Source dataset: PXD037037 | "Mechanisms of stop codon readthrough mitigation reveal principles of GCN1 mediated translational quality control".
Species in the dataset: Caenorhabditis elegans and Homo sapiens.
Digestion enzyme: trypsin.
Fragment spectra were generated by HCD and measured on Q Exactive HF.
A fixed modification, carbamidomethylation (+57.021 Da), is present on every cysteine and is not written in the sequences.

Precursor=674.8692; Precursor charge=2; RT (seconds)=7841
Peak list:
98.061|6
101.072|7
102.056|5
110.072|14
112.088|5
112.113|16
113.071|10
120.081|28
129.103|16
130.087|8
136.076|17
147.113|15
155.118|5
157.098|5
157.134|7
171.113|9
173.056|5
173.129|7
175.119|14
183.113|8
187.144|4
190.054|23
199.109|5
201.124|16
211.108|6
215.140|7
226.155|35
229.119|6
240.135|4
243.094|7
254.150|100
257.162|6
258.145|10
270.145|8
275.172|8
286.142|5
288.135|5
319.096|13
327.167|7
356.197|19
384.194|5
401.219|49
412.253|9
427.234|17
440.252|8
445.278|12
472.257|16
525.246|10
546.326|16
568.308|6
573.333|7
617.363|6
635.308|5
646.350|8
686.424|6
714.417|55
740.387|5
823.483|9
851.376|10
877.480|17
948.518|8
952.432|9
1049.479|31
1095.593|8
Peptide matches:
1) (+26)-LNFAYPATGLQK | 0.90
Theoretical neutral mass: 1347.7187 Da | Protein: Small ribosomal subunit protein eS6 (rps-6, Q9NEN6)
Annotated peaks: {"imm Q": 101.072, "a1": 112.113, "imm F": 120.081, "y1-18": 129.103, "y1-17": 130.087, "imm Y": 136.076, "y1": 147.113, "internal GL": 171.113, "a2": 226.155, "b2": 254.150, "y2-18": 257.162, "y2-17": 258.145, "internal PAT": 270.145, "y2": 275.172, "internal PATG": 327.167, "b3-17": 384.194, "b3": 401.219, "internal PATGL": 440.252, "y4": 445.278, "b4": 472.257, "y5": 546.326, "internal PATGLQ": 568.308, "y6": 617.363, "y7": 714.417, "y8": 877.480, "y9": 948.518, "y10": 1095.593}